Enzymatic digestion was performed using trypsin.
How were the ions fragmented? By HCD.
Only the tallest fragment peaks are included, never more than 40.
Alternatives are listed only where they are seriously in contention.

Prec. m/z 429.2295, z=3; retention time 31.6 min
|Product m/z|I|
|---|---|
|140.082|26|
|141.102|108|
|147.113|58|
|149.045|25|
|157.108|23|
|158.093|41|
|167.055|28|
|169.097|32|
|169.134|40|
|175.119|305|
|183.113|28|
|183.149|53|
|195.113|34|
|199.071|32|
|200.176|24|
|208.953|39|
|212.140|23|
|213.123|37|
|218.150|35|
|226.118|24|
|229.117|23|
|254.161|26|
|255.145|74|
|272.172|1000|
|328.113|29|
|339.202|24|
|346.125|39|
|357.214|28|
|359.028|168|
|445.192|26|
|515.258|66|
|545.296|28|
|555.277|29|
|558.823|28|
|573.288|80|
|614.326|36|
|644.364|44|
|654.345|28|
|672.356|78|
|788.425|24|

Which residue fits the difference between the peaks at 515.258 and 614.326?
A difference of 99.068 is observed; it matches valine (V), residue mass 99.068.

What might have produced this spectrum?
KVESEVVQDPR
Probability: 99%

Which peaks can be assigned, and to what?
y2 at 272.172, y1 at 175.119, b5 at 573.288, b6 at 672.356, y2-17 at 255.145, y4 at 515.258, a6 at 644.364, y1-17 at 158.093, internal-ESE at 346.125, y5 at 614.326, b5-18 at 555.277, internal-ESE-18 at 328.113, b6-18 at 654.345, a5 at 545.296, b3 at 357.214, y2-18 at 254.161, internal-VESE at 445.192, b3-18 at 339.202, a2 at 200.176, y1-18 at 157.108, internal-VE at 229.117

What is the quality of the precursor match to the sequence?
Referenced to the computed m/z of 429.2297, the error is -0.6 ppm.

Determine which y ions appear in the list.
y1, y2, y4 and y5.

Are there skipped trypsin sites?
1: after K1.

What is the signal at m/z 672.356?
Peak at m/z 672.356, assigned b6: the first 6 residues (KVESEV), charge 1+.